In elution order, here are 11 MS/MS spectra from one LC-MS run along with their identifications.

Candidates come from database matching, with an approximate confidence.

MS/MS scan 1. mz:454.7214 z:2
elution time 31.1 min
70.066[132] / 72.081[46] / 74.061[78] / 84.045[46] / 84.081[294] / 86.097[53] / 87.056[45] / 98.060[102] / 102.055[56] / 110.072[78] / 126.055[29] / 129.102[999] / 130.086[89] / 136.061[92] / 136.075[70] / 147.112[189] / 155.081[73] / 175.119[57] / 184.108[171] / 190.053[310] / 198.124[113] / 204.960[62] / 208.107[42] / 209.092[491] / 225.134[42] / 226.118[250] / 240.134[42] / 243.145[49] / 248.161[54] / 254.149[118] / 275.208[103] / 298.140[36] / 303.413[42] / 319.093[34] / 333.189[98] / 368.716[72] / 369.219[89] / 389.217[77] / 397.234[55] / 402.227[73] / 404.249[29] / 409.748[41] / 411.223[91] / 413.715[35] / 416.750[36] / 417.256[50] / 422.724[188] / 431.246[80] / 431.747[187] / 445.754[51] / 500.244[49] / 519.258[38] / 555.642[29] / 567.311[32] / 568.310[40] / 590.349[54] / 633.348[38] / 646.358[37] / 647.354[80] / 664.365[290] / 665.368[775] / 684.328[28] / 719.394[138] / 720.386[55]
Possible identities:
1) [Acetyl]-M[Oxidation]ESVEKK, probability 90%
Precursor error: -4.2 ppm
Peaks accounted for:
imm V: 72.081
imm E-18: 84.045
imm K-17: 84.081
imm E: 102.055
y1-18: 129.102
y1-17: 130.086
y1: 147.112
b1: 190.053
y2: 275.208
b2: 319.093
y3: 404.249
precursor-64^2: 422.724
y5: 590.349
y6: 719.394

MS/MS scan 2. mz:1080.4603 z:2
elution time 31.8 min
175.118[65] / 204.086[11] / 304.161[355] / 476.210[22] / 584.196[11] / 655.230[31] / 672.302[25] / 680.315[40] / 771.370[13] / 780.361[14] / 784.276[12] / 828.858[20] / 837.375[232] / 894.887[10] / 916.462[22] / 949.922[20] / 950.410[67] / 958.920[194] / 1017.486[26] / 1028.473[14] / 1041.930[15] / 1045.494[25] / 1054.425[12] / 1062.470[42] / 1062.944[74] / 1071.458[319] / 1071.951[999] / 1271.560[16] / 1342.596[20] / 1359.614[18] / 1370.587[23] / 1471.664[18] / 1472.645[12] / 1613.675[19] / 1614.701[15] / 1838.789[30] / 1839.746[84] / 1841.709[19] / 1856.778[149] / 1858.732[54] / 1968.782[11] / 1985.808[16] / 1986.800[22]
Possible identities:
1) QDQDNAEANEEQVGRGDER, probability 99%
Precursor error: -2.4 ppm
Peaks accounted for:
y1: 175.118
y2: 304.161
y4: 476.210
b5-17: 584.196
b6-17: 655.230
y6-17: 672.302
y12^2: 680.315
y7-17: 771.370
y14^2: 780.361
b7-17: 784.276
y15-17^2: 828.858
y15^2: 837.375
y16^2: 894.887
y8: 916.462
y17-18^2: 949.922
y17-17^2: 950.410
y17^2: 958.920
y9-17: 1028.473
y9: 1045.494
precursor-18^2: 1071.458
precursor-17^2: 1071.951
y11-17: 1271.560
y12-17: 1342.596
y12: 1359.614
b17-17: 1839.746
b17: 1856.778
b18-17: 1968.782
b18: 1985.808
b18 13C: 1986.800

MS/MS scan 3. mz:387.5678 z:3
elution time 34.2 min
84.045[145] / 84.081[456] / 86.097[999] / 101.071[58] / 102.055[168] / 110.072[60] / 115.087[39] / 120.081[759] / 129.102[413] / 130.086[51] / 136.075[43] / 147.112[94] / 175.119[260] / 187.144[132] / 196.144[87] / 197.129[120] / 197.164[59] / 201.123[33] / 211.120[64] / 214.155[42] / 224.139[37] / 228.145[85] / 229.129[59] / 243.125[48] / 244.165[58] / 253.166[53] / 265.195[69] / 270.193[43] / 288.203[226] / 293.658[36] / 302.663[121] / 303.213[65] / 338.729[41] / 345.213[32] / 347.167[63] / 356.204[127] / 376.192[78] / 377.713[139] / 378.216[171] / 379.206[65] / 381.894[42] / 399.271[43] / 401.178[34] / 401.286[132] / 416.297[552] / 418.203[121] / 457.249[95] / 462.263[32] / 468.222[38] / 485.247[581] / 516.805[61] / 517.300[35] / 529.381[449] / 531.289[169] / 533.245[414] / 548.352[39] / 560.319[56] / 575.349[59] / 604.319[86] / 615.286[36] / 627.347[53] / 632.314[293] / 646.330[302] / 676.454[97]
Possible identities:
1) ARQEFLLRK, probability 99%
Precursor error: -0.9 ppm
Peaks accounted for:
imm E-18: 84.045
imm K-17: 84.081
imm L/I: 86.097
imm Q: 101.071
imm E: 102.055
imm F: 120.081
y1-18: 129.102
y1-17: 130.086
y1: 147.112
b2-17: 211.120
b2: 228.145
b4^2: 243.125
y4^2: 265.195
LR internal: 270.193
y2: 303.213
y5^2: 338.729
b3: 356.204
precursor-17^3: 381.894
y3-17: 399.271
y3: 416.297
a4: 457.249
b4-17: 468.222
b4: 485.247
y4: 529.381
a5: 604.319
b5-17: 615.286
b5: 632.314
y5: 676.454

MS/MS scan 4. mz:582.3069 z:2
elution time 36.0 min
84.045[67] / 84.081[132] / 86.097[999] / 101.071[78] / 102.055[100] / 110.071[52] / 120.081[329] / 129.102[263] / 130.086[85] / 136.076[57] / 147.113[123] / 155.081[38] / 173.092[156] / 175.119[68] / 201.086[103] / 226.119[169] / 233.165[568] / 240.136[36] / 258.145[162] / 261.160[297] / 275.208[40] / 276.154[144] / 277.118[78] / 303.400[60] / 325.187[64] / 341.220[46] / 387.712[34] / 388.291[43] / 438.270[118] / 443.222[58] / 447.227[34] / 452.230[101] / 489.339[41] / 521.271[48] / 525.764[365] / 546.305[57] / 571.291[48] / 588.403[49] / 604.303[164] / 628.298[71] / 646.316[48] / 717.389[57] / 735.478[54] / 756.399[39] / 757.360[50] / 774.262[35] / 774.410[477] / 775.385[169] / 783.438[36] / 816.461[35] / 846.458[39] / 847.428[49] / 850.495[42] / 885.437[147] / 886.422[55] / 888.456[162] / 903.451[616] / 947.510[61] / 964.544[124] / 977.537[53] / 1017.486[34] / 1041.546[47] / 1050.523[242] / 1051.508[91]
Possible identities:
1) IFEGLGRDEK, probability 99%
Precursor error: +0.9 ppm
Peaks accounted for:
imm E-18: 84.045
imm K-17: 84.081
imm L/I: 86.097
imm E: 102.055
imm F: 120.081
y1-18: 129.102
y1-17: 130.086
y1: 147.113
a2: 233.165
y2-18: 258.145
b2: 261.160
y2: 276.154
FE internal: 277.118
y7^2: 387.712
y8-18^2: 443.222
b4: 447.227
y8^2: 452.230
y9^2: 525.764
y5: 604.303
y6: 717.389
b7-17: 756.399
y7: 774.410
y8-18: 885.437
y8-17: 886.422
b8: 888.456
y8: 903.451
y9: 1050.523

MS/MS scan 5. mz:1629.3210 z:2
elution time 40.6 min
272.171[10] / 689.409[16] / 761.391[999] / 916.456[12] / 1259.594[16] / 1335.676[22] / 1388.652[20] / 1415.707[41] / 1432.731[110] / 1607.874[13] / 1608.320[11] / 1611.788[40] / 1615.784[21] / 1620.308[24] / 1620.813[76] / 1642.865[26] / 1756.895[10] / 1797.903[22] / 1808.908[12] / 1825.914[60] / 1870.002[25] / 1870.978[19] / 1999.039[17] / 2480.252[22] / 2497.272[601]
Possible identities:
1) GRGVYLDPQSGEELNPIPPPPQPYQQQPR, probability 90%
Precursor error: +0.3 ppm
Peaks accounted for:
y2: 272.171
b7: 761.391
y7: 916.456
b12: 1259.594
y11: 1335.676
b13: 1388.652
y12-17: 1415.707
y12: 1432.731
b15: 1615.784
precursor-18^2: 1620.308
precursor-17^2: 1620.813
y14: 1642.865
y15: 1756.895
a17: 1797.903
b17-17: 1808.908
b17: 1825.914
y16: 1870.002
y17: 1999.039
y22-17: 2480.252
y22: 2497.272

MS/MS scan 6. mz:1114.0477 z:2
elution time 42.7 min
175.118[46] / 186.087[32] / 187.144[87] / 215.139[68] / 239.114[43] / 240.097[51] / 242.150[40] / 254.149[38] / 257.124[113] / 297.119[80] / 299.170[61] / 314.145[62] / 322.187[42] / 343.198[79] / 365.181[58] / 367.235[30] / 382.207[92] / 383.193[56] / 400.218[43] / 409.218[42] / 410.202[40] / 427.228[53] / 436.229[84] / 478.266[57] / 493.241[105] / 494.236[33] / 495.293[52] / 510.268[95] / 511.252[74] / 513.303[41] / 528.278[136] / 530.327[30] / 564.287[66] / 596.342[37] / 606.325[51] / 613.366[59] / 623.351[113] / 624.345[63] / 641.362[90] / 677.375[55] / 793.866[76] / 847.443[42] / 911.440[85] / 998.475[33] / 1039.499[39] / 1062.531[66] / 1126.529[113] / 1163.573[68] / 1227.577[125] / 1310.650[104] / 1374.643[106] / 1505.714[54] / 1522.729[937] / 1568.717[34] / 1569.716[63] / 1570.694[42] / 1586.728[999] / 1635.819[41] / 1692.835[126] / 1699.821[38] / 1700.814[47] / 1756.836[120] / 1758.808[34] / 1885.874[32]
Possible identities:
1) TLQQGLPDFTSQSM[Oxidation]LQNFR, probability 99%
Precursor error: +3.1 ppm
Peaks accounted for:
y1: 175.118
QG internal: 186.087
a2: 187.144
b2: 215.139
LQ internal: 242.150
QQ internal: 257.124
QGL internal: 299.170
QQG internal: 314.145
y2: 322.187
b3: 343.198
GLPD internal: 383.193
LQQG internal: 427.228
y3: 436.229
b5-18: 510.268
b5-17: 511.252
b5: 528.278
y4: 564.287
a6: 613.366
b6-18: 623.351
b6: 641.362
y5: 677.375
y13^2: 793.866
y7-64: 847.443
y7: 911.440
y8: 1039.499
y9-64: 1062.531
y9: 1126.529
y10-64: 1163.573
y10: 1227.577
y11-64: 1310.650
y11: 1374.643
y13-64: 1522.729
y13-18: 1568.717
y13-18 13C: 1569.716
y13: 1586.728
y14-64: 1635.819
y15-64: 1692.835
y14: 1699.821
y14 13C: 1700.814
y15: 1756.836

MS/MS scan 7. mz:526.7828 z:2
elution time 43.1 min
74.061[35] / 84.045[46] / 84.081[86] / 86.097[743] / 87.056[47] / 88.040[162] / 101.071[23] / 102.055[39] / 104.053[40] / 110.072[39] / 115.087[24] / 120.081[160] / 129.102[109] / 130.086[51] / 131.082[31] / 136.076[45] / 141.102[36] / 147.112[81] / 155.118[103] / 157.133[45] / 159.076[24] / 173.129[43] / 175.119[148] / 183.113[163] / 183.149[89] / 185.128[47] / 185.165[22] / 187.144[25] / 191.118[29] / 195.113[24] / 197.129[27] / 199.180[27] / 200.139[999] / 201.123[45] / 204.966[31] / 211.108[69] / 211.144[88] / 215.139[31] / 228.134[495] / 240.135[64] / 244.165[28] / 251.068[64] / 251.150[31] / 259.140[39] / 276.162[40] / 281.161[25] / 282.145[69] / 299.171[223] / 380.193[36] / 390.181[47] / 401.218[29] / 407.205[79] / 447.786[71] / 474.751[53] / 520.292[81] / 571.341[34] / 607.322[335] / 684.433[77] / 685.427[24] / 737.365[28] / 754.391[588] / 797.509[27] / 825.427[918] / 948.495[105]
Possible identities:
1) NLAFSLMTR, probability 99%
Precursor error: +2.5 ppm
Peaks accounted for:
imm T: 74.061
imm L/I: 86.097
a1: 87.056
imm M: 104.053
imm F: 120.081
LA-28 internal: 157.133
SL-28 internal: 173.129
y1: 175.119
SL-18 internal: 183.113
LA internal: 185.128
a2: 200.139
SL internal: 201.123
b2-17: 211.108
b2: 228.134
y2-17: 259.140
b3-18: 281.161
b3-17: 282.145
b3: 299.171
y3-17: 390.181
y3: 407.205
y4: 520.292
y5: 607.322
y6-17: 737.365
y6: 754.391
y7: 825.427

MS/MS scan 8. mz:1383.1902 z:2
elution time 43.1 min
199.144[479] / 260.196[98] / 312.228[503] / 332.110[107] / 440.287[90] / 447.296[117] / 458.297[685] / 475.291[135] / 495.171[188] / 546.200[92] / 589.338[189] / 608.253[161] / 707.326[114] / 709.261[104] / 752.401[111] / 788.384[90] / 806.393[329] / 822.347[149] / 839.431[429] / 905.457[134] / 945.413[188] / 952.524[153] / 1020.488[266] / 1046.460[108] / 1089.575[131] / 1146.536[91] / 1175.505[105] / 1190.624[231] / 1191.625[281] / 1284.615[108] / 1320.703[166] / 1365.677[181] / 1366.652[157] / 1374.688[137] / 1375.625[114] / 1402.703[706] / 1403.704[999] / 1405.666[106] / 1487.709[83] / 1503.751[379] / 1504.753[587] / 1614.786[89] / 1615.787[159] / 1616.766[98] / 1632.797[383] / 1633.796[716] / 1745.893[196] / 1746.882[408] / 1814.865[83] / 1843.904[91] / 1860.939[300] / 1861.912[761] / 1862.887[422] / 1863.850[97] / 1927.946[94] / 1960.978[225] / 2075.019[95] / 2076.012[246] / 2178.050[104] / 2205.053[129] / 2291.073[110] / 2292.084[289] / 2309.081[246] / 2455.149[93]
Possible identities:
1) VVLYSEDVDIETPDTHISYMPTIK, probability 99%
Precursor error: +5.1 ppm
Peaks accounted for:
b2: 199.144
y2: 260.196
b3: 312.228
SED internal: 332.110
y4-18: 440.287
a4: 447.296
y4: 458.297
b4: 475.291
YSED internal: 495.171
y5: 589.338
y6: 752.401
b7-18: 788.384
b7: 806.393
y7: 839.431
b8: 905.457
y8: 952.524
b9: 1020.488
y9: 1089.575
y10: 1190.624
y10 13C: 1191.625
y12: 1402.703
y12 13C: 1403.704
y13: 1503.751
y13 13C: 1504.753
y14-18: 1614.786
y14-18 13C: 1615.787
y14: 1632.797
y14 13C: 1633.796
y20: 2291.073
y20 13C: 2292.084

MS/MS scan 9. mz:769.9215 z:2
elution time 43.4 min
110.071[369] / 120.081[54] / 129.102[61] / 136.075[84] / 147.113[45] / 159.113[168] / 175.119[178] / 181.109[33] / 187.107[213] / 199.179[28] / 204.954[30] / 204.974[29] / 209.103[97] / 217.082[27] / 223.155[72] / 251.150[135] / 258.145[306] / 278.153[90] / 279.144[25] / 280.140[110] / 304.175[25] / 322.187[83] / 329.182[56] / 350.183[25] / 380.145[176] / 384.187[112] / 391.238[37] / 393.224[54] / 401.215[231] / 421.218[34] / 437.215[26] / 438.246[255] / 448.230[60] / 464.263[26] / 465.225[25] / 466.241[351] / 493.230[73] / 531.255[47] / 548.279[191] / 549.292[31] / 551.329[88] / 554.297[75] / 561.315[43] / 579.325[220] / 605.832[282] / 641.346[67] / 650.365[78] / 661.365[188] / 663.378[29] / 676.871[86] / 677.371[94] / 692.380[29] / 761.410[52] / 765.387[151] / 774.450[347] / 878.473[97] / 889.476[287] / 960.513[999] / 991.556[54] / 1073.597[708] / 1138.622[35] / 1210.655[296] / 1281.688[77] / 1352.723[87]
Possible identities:
1) SVAAHLADIIFPER, probability 99%
Precursor error: +2.1 ppm
Peaks accounted for:
imm H: 110.071
imm F: 120.081
a2: 159.113
y1: 175.119
AH-28 internal: 181.109
b2: 187.107
AH internal: 209.103
HL-28 internal: 223.155
HL internal: 251.150
b3: 258.145
AAH internal: 280.140
AHL internal: 322.187
b4: 329.182
y3-17: 384.187
AAHL internal: 393.224
y3: 401.215
HLAD internal: 437.215
a5: 438.246
b5-18: 448.230
b5: 466.241
y4-17: 531.255
y4: 548.279
a6: 551.329
b6-18: 561.315
b6: 579.325
y10^2: 605.832
y11^2: 641.346
b7: 650.365
y5: 661.365
y12^2: 676.871
y12^2 13C: 677.371
precursor-17^2: 761.410
b8: 765.387
y6: 774.450
b9: 878.473
y7: 889.476
y8: 960.513
b10: 991.556
y9: 1073.597
b11: 1138.622
y10: 1210.655
y11: 1281.688
y12: 1352.723

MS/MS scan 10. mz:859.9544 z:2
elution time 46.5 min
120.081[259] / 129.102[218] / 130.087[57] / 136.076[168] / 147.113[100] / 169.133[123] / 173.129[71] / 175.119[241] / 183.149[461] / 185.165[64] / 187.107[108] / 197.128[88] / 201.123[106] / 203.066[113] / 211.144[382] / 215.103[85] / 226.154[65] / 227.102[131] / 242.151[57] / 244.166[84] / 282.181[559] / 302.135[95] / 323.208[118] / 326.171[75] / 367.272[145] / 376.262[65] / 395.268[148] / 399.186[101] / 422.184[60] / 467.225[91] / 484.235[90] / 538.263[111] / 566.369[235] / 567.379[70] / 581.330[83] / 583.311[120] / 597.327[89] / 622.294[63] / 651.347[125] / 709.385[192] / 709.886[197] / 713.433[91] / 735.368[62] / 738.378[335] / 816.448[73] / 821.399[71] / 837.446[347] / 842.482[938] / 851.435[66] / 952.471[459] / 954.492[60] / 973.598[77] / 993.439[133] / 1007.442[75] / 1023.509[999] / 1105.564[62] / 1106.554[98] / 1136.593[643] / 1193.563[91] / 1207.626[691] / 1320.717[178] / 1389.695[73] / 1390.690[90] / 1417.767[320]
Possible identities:
1) SDVPLAIADVSLAYER, probability 99%
Precursor error: +3.2 ppm
Peaks accounted for:
imm Y: 136.076
VP-28 internal: 169.133
SL-28 internal: 173.129
y1: 175.119
PL-28 internal: 183.149
VS internal: 187.107
VP internal: 197.128
SL internal: 201.123
b2: 203.066
PL internal: 211.144
DV internal: 215.103
PLA internal: 282.181
b3: 302.135
PLAI internal: 395.268
b4: 399.186
y3: 467.225
y4: 538.263
PLAIAD internal: 581.330
b6: 583.311
y5: 651.347
y13^2: 709.385
y13^2 13C: 709.886
y6: 738.378
y7: 837.446
precursor-17^2: 851.435
y8: 952.471
y9: 1023.509
y10: 1136.593
y11: 1207.626
y12: 1320.717
y13: 1417.767

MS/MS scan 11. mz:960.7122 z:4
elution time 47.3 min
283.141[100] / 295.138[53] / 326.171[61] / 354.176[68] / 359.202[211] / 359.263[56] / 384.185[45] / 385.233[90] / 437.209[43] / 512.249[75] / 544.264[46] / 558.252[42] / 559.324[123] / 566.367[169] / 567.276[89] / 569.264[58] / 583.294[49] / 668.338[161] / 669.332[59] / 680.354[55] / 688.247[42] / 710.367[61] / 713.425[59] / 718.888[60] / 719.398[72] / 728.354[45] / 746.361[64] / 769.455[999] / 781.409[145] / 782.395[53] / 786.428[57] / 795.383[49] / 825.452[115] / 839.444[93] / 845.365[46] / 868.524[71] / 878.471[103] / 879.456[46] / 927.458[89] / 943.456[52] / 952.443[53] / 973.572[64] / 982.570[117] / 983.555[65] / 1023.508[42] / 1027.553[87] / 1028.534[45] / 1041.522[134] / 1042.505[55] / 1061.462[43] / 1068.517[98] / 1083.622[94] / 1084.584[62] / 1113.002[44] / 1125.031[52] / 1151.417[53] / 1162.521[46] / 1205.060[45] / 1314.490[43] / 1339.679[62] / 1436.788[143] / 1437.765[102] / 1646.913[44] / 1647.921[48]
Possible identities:
1) NDTNDQSFNDYLSAANM[Oxidation]LYPIPANATNVPISIPSR, probability 90%
Precursor error: +2.3 ppm
Peaks accounted for:
PAN internal: 283.141
PANA internal: 354.176
y3: 359.202
y7^2: 385.233
y5: 559.324
PANATN internal: 569.264
b6: 688.247
y14^2: 718.888
y7: 769.455
y8: 868.524
y9: 982.570
y10: 1083.622
b10: 1151.417
b11: 1314.490
y14: 1436.788
y16: 1646.913
y16 13C: 1647.921

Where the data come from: The peptides come from proteins digested with trypsin. Instrument: Orbitrap Fusion; fragmentation: HCD.